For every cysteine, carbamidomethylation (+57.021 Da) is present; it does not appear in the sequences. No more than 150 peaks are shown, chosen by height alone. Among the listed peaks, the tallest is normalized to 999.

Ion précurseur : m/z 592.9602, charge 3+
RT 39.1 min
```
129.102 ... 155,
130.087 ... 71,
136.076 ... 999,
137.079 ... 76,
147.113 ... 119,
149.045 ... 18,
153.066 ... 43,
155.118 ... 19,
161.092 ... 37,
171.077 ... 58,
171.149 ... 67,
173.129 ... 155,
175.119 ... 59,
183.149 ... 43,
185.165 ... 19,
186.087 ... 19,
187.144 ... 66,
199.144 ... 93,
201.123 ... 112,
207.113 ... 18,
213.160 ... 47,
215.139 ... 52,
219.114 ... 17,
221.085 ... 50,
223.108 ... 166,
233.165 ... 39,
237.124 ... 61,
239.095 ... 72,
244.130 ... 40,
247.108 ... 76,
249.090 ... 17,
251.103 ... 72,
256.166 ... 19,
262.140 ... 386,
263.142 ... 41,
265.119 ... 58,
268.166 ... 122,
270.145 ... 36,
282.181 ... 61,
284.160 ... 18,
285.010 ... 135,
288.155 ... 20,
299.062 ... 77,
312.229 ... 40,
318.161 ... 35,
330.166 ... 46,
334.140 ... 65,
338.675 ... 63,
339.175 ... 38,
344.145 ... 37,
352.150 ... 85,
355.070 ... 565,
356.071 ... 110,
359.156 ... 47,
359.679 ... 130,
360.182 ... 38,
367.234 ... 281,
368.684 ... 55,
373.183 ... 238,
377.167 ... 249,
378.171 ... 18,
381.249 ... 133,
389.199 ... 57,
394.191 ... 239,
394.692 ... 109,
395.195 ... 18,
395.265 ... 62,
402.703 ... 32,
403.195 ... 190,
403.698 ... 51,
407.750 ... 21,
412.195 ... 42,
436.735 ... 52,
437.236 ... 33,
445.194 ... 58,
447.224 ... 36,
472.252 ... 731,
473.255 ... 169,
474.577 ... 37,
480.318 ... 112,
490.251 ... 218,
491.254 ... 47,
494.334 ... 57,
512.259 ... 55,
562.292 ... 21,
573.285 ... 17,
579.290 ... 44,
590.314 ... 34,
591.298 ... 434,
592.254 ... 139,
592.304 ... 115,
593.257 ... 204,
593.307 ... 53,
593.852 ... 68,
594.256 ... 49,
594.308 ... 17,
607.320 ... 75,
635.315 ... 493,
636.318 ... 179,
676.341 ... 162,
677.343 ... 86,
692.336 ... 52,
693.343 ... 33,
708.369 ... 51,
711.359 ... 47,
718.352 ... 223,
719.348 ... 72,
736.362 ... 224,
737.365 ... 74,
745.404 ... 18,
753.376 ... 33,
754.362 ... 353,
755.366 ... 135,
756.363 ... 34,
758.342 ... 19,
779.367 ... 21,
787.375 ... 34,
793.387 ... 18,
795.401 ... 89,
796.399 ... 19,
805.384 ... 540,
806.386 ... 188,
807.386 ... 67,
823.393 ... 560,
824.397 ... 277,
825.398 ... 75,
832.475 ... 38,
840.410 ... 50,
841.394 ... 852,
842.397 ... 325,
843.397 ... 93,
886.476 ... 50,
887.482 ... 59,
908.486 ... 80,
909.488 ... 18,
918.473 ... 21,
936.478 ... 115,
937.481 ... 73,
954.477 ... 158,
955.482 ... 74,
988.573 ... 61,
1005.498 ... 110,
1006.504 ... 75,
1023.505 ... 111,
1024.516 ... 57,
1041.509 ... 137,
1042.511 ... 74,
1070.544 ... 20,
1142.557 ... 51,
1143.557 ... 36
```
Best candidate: RTDVYTSLSYTLN(deam)DK (prob. 0.99)
Modifications: deamidation on N13
Molecular formula: C77H121N19O29
Theoretical neutral mass: 1775.8578 Da
Matched intensity: 72%
From protein: Porin (H16_A3402, Q0K6A1)
Residues: 342-356
Taxon: Cupriavidus necator
Residues whose order the peaks leave open: R1-D3
Assigned peaks: 129.102 (y1-H2O+) | 130.087 (y1-NH3+) | 136.076 (immonium Y) | 137.079 (immonium Y isotope) | 147.113 (y1+) | 173.129 (int. SL-CO) | 187.144 (int. TL-CO) | 201.123 (int. SL) | 215.139 (int. TL) | 223.108 (int. SY-CO) | 237.124 (int. YT-CO) | 244.130 (y2-H2O+) | 247.108 (int. YT-H2O) | 251.103 (int. SY) | 262.140 (y2+) | 263.142 (y2+ isotope) | 265.119 (int. YT) | 270.145 (int. SLS-H2O) | 288.155 (int. SLS) | 318.161 (b5++) | 330.166 (int. TLN(deam)) | 334.140 (int. YTS-H2O) | 344.145 (int. LN(deam)D) | 352.150 (int. YTS) | 359.156 (y3-H2O+) | 359.679 (b6-H2O++) | 360.182 (b6-H2O++ isotope) | 368.684 (b6++) | 373.183 (b3+) | 377.167 (y3+) | 378.171 (y3+ isotope) | 403.195 (b7-H2O++) | 403.698 (b7-H2O++ isotope) | 445.194 (int. TLN(deam)D) | 472.252 (b4+) | 473.255 (b4+ isotope) | 490.251 (y4+) | 491.254 (y4+ isotope) | 512.259 (b9++) | 573.285 (y5-H2O+) | 591.298 (y5+) | 592.304 (y5+ isotope) | 593.307 (y5+ 2nd isotope) | 594.308 (y5+ 3rd isotope) | 607.320 (a5+) | 635.315 (b5+) | 636.318 (b5+ isotope) | 708.369 (a6+) | 718.352 (b6-H2O+) | 736.362 (b6+) | 737.365 (b6+ isotope) | 754.362 (y6+) | 755.366 (y6+ isotope) | 756.363 (y6+ 2nd isotope) | 795.401 (a7+) | 796.399 (a7+ isotope) | 805.384 (b7-H2O+) | 806.386 (b7-H2O+ isotope) | 807.386 (b7-H2O+ 2nd isotope) | 823.393 (b7+) | 824.397 (b7+ isotope) | 825.398 (b7+ 2nd isotope) | 841.394 (y7+) | 842.397 (y7+ isotope) | 843.397 (y7+ 2nd isotope) | 908.486 (a8+) | 909.488 (a8+ isotope) | 918.473 (b8-H2O+) | 936.478 (b8+) | 937.481 (b8+ isotope) | 954.477 (y8+) | 955.482 (y8+ isotope) | 1005.498 (b9-H2O+) | 1006.504 (b9-H2O+ isotope) | 1023.505 (b9+) | 1024.516 (b9+ isotope) | 1041.509 (y9+) | 1042.511 (y9+ isotope) | 1142.557 (y10+) | 1143.557 (y10+ isotope)

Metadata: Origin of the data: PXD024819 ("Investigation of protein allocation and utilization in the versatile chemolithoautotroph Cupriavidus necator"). The sample material stems from Cupriavidus necator H16. Sample details: strain: H16 (DSM 428); genome: GCA_000009285.2; material: whole cells; setting: chemostat steady state; medium: minimal medium, ammonium limitation (fructose carbon source); dilution rate: 0.25 per hour. Protease for the digest: trypsin. Spectra were recorded on Q Exactive HF using HCD fragmentation.